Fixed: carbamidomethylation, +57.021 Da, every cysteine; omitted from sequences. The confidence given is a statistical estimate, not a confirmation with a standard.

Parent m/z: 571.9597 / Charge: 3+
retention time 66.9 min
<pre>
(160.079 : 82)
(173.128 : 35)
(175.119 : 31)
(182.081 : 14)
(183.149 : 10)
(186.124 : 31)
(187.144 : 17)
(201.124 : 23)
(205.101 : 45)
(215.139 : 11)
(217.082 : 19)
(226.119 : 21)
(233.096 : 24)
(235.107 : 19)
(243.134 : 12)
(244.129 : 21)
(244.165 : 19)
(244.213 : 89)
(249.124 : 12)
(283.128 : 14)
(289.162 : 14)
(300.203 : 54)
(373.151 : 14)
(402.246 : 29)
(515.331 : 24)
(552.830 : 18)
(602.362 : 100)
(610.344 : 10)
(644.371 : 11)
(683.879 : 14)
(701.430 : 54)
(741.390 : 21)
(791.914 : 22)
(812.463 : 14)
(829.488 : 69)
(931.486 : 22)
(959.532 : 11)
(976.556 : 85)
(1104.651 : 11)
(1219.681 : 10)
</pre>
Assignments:
  173.128 int(SI-28)
  175.119 y1
  201.124 int(SI)
  205.101 a2
  217.082 int(TD)
  233.096 b2
  244.129 int(DK)
  289.162 y2
  402.246 y3
  515.331 y4
  552.830 y9^2
  602.362 y5
  610.344 y10^2
  683.879 y11^2
  701.430 y6
  741.390 y12^2
  791.914 y13^2
  812.463 y7-17
  829.488 y7
  959.532 y8-17
  976.556 y8
  1104.651 y9
  1219.681 y10
Candidate: MTDFDKFQVSIINR
Confidence: confident, 99%
Competing matches: none close
Modifications: none
Molecular formula: C76H120N20O23S
Theoretical neutral mass: 1712.8556 Da
Bonds covered: 13 of 13
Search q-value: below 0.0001
Neutral mass: 1712.857 Da

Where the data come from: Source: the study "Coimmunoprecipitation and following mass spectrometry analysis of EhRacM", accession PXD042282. This sample is of Entamoeba histolytica HM-1:IMSS origin. Sample conditions: strain: HM-1:IMSS; material: trophozoites; genotype: empty vector (pEhEx-HA mock); treatment: DSP crosslinking; medium: BIS medium; extract: anti-HA co-immunoprecipitation eluate. Protein digestion was performed with trypsin. Instrument | Orbitrap Fusion Lumos.